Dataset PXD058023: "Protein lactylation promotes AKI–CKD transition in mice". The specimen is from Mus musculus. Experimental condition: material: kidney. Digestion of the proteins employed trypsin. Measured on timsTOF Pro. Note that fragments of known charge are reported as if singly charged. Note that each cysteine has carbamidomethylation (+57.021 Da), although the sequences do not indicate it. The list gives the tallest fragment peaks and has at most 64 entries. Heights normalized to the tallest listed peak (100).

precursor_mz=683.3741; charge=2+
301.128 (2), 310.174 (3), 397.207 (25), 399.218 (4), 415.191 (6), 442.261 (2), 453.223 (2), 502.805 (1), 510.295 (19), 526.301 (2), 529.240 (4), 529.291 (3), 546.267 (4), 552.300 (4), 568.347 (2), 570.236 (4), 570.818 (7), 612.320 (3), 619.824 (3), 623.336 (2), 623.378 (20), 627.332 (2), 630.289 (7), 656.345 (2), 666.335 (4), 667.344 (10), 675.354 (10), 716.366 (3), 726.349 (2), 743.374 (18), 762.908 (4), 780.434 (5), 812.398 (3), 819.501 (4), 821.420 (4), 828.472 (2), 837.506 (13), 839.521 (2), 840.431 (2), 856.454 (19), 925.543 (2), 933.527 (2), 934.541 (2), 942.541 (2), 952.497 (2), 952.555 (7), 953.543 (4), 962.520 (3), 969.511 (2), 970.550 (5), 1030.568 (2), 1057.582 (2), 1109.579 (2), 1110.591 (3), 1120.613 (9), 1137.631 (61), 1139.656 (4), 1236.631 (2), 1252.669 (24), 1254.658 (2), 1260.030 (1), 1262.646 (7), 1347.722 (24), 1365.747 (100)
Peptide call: IDWNK(+86.04)ILSYK
Probability: 90%
Chemical formula: C65H100N14O18
Bond coverage: 8 of 9
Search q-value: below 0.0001
Observed mass: 1364.734 Da
Order not fixed by the main ion series: Y9-K10
Peak annotations:
m/z 310.17: y2+ +YK
m/z 397.21: y3+ +S
m/z 510.30: y4+ +L
m/z 623.38: y5+ +I
m/z 837.51: y6+ +K(+86.04)
m/z 1137.63: y8+ +WN
m/z 1252.67: y9+ +D
m/z 415.19: b3+ +IDW
m/z 529.24: b4+ +N
m/z 743.37: b5+ +K(+86.04)
m/z 856.45: b6+ +I
m/z 819.50: y6-H2O+
m/z 933.53: y7-H2O+
m/z 934.54: y7-NH3+
m/z 1120.61: y8-NH3+
m/z 726.35: b5-NH3+
m/z 952.50: b7-NH3+
m/z 1365.75: parent+
m/z 301.13: int(WN)
m/z 630.29: int(DWNK(+86.04))